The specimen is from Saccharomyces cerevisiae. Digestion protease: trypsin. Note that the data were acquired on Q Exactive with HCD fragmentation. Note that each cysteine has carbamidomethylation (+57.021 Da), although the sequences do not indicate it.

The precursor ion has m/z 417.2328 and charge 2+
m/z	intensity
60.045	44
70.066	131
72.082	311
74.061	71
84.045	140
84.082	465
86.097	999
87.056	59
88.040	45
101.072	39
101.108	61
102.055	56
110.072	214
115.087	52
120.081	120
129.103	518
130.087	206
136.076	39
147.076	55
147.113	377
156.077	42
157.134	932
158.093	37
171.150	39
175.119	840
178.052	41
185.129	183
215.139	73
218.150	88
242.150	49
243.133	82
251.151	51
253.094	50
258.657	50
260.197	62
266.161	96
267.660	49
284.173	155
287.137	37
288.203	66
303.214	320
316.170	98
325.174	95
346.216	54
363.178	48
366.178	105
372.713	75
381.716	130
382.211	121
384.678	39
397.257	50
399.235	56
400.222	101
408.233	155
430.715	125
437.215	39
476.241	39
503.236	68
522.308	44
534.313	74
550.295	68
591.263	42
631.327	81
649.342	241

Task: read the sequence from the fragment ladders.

A precursor at m/z 417.2328 with charge 2+ means a neutral mass of 832.451 Da.

y ions read from the C-terminal end; the starting point is water plus a proton (19.018):
y1 147.113: +128.095 = K
y2 284.173: +137.060 = H
y3 397.257: +113.084 = L/I
y4 534.313: +137.056 = H
y5 649.342: +115.029 = D
Mass difference, last y ion to MH+: 184.12 = a gap (could be A + L/I, in either order)

b ions, from the N-terminus, starting at a proton (1.007):
b2 185.129: +184.122 = a gap (could be A + L/I, in either order)
b4 437.215: +252.086 = a gap (could be D + H, in either order)
b5 550.295: +113.080 = L/I
Beyond the last b ion, up to the whole peptide (MH+, less water): 265.15 = a gap (could be H + K, in either order)

From these steps alone: {184.122}DHLHK. L is written for L/I.

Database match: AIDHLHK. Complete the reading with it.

184.122: AI, 184.121 by calculation
Its calculated mass is 832.456 Da, and the precursor gives 832.451.

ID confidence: probable
Ion assignments:
m/z 84.082: imm(K-NH3)
m/z 86.097: imm(L/I)
m/z 88.040: imm(D)
m/z 101.108: imm(K)
m/z 110.072: imm(H)
m/z 129.103: y1-H2O
m/z 130.087: y1-NH3
m/z 147.113: y1
m/z 157.134: a2
m/z 185.129: b2
m/z 251.151: int(HL)
m/z 253.094: int(DH)
m/z 266.161: y2-H2O
m/z 267.660: y4(2+)
m/z 284.173: y2
m/z 316.170: y5-H2O(2+)
m/z 325.174: y5(2+)
m/z 366.178: int(IDH)
m/z 372.713: y6-H2O(2+)
m/z 381.716: y6(2+)
m/z 397.257: y3
m/z 408.233: p-H2O(2+)
m/z 437.215: b4
m/z 503.236: int(DHLH)
m/z 534.313: y4
m/z 550.295: b5
m/z 631.327: y5-H2O
m/z 649.342: y5